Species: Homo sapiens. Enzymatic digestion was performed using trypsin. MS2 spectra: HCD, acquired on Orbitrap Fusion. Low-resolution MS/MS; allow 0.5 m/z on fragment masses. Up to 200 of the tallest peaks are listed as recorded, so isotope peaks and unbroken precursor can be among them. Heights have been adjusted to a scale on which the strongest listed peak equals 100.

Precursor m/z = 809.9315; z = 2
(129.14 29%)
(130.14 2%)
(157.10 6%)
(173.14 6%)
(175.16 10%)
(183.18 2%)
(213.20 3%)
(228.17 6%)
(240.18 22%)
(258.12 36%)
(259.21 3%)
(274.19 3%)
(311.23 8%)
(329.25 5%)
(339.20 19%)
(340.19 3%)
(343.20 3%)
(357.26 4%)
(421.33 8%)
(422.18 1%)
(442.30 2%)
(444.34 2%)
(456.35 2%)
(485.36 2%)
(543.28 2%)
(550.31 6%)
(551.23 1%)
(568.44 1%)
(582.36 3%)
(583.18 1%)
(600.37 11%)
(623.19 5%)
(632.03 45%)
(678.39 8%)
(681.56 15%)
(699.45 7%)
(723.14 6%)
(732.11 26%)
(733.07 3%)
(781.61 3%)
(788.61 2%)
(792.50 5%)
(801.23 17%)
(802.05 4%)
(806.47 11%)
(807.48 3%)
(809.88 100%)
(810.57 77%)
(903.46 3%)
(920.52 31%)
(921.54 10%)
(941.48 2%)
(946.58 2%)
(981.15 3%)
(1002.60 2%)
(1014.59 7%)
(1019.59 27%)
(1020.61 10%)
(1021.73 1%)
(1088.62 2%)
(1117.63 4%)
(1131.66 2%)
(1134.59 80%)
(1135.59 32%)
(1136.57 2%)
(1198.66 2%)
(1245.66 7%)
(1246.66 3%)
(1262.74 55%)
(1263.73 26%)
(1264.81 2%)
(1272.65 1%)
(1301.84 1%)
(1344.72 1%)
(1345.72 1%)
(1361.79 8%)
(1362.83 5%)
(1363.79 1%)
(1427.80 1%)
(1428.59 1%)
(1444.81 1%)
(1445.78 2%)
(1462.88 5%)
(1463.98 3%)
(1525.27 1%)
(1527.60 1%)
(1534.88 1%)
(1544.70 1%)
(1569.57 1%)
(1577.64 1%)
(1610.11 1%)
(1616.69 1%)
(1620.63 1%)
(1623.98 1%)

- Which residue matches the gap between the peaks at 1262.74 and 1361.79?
  The difference is 99.05, which corresponds to valine (V), residue mass 99.07.

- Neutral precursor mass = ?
  The value is 1617.848 Da, the product of (m/z − 1.00728) and 2.

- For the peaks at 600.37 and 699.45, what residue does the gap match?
  Peak-to-peak difference 99.08; matches valine (V), residue mass 99.07.

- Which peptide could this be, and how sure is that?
  GVTVKDVNQQEFVR
Chance of being right: 99%
Runners-up: none found

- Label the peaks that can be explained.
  {"129.14": "a2", "175.16": "y1", "240.18": "b3-H2O", "258.12": "b3", "274.19": "y2", "329.25": "a4", "339.20": "b4-H2O", "357.26": "b4", "421.33": "y3", "422.18": "y3 iso1", "485.36": "b5", "550.31": "y4", "551.23": "y4 iso1", "582.36": "b6-H2O", "600.37": "b6", "632.03": "y10 2+", "678.39": "y5", "681.56": "y11 2+ or b7-H2O", "699.45": "b7", "732.11": "y12 2+", "781.61": "y13 2+", "801.23": "parent-H2O 2+", "806.47": "y6", "807.48": "y6 iso1", "903.46": "y7-NH3", "920.52": "y7", "921.54": "y7 iso1", "941.48": "b9", "1019.59": "y8", "1020.61": "y8 iso1", "1117.63": "y9-NH3", "1134.59": "y9", "1135.59": "y9 iso1", "1198.66": "b11", "1245.66": "y10-NH3", "1246.66": "y10-NH3 iso1", "1262.74": "y10", "1263.73": "y10 iso1", "1345.72": "b12", "1361.79": "y11", "1362.83": "y11 iso1", "1427.80": "b13-NH3", "1445.78": "y12-NH3", "1462.88": "y12", "1463.98": "y12 iso1"}

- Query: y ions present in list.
  y1, y2, y3, y4, y5, y6, y7, y8, y9, y10, y11, y12 and y13.